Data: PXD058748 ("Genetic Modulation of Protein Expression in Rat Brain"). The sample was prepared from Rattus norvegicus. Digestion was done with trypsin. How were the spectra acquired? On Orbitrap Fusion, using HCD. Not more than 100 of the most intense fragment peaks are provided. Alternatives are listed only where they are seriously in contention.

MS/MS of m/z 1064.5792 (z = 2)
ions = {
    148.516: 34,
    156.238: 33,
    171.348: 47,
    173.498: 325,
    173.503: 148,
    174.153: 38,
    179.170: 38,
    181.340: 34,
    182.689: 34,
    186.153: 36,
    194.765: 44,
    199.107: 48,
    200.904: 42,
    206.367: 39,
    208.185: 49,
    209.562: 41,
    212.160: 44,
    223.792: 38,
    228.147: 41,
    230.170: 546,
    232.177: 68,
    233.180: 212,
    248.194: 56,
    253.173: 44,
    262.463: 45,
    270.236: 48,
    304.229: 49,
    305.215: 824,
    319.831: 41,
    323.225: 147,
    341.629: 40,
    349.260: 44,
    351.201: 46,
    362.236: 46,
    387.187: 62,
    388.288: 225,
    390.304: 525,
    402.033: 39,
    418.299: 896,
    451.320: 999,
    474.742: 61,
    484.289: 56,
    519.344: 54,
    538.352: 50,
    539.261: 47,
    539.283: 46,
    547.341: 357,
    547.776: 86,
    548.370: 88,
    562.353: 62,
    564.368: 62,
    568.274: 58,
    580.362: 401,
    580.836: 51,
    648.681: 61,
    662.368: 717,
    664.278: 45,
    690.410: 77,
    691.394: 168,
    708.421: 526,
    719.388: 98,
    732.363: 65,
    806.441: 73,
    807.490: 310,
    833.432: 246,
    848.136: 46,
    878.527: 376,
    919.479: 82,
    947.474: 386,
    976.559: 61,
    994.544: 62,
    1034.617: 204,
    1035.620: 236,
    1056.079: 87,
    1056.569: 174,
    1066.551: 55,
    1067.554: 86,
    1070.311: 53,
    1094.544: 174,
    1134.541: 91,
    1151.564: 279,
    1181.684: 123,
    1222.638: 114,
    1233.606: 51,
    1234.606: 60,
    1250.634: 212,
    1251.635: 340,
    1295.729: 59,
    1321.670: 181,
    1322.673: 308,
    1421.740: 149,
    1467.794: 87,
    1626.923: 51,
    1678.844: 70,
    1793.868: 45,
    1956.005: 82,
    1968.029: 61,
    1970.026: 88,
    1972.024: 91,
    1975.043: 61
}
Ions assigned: 451.320 [y(1) +K(tmtpro)], 580.362 [y(2) +E], 708.421 [y(3) +Q], 807.490 [y(4) +V], 878.527 [y(5) +A], 1034.617 [y(7) +GV], 1181.684 [y(8) +F], 1295.729 [y(9) +N], 418.299 [b(1) +(tmtpro)-I], 547.341 [b(2) +E], 662.368 [b(3) +D], 719.388 [b(4) +G], 833.432 [b(5) +N], 947.474 [b(6) +N], 1094.544 [b(7) +F], 1151.564 [b(8) +G], 1250.634 [b(9) +V], 1321.670 [b(10) +A], 562.353 [y(2)-H2O], 690.410 [y(3)-H2O], 691.394 [y(3)-NH3], 1134.541 [b(8)-NH3], 1233.606 [b(9)-NH3], 390.304 [a(1)], 519.344 [a(2)], 919.479 [a(6)], 1066.551 [a(7)], 1222.638 [a(9)], 305.215 [tag ion], 1035.620 [y(7) iso1], 1234.606 [b(9)-NH3 iso1]
Candidate peptides:
1. (tmtpro)-IEDGNNFGVAVQEK(tmtpro) | 99%
Modifications: a TMTpro tag on the N-terminus and a TMTpro tag on K14
Formula: C81[13C]14H152N20[15N]4O30
Monoisotopic mass: 2127.1457 Da
Error: -0.9 ppm
Backbone bonds with an ion: 13 of 13
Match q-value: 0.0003